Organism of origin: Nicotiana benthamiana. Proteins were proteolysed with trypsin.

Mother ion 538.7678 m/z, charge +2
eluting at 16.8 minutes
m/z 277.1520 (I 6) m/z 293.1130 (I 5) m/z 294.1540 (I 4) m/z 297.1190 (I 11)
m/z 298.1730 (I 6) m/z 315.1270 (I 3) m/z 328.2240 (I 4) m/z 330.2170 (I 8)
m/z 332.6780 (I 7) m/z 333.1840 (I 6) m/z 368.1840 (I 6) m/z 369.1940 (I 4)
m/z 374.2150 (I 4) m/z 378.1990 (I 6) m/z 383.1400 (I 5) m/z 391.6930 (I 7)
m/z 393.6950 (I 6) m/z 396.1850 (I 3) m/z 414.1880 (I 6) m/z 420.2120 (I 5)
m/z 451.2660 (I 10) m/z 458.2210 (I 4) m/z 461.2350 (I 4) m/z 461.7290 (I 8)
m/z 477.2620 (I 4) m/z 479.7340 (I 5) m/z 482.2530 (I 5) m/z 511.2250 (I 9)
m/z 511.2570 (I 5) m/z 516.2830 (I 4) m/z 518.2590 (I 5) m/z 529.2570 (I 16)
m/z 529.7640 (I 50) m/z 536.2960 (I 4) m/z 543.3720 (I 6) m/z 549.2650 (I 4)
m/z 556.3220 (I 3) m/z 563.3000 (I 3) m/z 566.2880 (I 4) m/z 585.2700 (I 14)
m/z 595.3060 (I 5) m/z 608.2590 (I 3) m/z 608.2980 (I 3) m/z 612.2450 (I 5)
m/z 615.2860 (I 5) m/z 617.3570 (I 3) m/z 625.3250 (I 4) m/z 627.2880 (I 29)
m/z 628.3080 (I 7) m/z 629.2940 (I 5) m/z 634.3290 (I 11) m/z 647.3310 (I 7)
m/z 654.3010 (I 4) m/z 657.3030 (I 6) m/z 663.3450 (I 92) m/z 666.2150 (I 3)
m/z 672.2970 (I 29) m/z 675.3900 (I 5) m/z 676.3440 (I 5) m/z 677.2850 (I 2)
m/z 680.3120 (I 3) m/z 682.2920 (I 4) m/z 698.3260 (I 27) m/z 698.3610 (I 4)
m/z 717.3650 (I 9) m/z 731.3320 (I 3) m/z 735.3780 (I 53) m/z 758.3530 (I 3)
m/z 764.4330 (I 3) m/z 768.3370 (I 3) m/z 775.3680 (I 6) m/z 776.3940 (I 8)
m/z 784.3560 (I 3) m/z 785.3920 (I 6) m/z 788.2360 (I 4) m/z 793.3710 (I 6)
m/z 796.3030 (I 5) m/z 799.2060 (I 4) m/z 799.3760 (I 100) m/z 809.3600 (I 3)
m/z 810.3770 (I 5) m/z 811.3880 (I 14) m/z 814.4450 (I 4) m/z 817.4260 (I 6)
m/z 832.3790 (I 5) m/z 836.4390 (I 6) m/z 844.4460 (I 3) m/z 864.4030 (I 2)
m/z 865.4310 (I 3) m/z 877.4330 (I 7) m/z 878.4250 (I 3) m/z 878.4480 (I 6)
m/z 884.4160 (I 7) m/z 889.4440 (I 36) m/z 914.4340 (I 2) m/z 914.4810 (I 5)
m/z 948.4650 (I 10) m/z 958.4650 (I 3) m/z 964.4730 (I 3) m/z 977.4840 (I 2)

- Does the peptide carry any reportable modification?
  Negative.

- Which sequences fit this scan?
  QADVPDIYR - 95%

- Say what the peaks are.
  * 297.1190 = b3-18
* 315.1270 = b3
* 396.1850 = b4-18
* 414.1880 = b4
* 451.2660 = y3
* 511.2570 = b5
* 529.7640 = p-18^2
* 549.2650 = y4-17
* 566.2880 = y4
* 608.2590 = b6-18
* 663.3450 = y5
* 877.4330 = y7
* 884.4160 = b8-18
* 948.4650 = y8

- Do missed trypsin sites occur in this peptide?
  None were missed.

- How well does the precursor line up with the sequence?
  That is an error of -8.1 ppm, since the calculated m/z is 538.7722.